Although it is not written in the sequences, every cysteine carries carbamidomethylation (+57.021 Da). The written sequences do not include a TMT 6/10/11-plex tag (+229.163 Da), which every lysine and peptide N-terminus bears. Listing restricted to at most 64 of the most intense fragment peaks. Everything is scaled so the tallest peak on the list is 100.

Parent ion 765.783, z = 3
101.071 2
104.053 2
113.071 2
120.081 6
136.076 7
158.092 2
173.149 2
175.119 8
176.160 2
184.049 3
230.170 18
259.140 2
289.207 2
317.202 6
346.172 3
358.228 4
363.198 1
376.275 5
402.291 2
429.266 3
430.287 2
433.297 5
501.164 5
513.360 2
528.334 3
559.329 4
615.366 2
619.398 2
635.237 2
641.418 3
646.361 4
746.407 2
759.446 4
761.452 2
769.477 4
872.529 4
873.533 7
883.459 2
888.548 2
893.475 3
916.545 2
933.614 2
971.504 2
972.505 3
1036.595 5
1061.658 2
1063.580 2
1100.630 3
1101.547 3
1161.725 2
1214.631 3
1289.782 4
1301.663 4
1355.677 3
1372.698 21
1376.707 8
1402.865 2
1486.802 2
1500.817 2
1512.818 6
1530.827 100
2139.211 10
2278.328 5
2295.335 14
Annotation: {"y1 +K": 376.275, "y4 +EAK": 933.614, "y6 +VE": 1161.725, "y8 +GA": 1289.782, "y9 +L": 1402.865, "b1 +Q": 358.228, "b2 +A": 429.266, "b3 +V": 528.334, "b4 +S": 615.366, "b5 +M": 746.407, "b6 +F": 893.475, "b8 +LG": 1063.580, "p": 2295.335, "immonium Q": 101.071, "immonium M": 104.053, "immonium F": 120.081, "cleaved tag": 230.170}
Candidate sequences:
1. QAVSMFLGAVEEAKK (very likely, 90%)
Share of listed intensity explained: 21%
Observed mass: 2294.327 Da
Stretches of unproven order: V10-E11, E12-K14

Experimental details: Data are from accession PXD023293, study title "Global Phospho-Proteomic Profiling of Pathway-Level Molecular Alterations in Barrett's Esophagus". Derived from Homo sapiens. Sample details: material: esophageal biopsy; multiplexed: Barrett's esophagus, paired adjacent normal and non-Barrett's control biopsies. Protein cleavage by trypsin. Spectra from Q Exactive HF-X. Where isotope peaks gave a fragment's charge, it was converted to its singly charged m/z.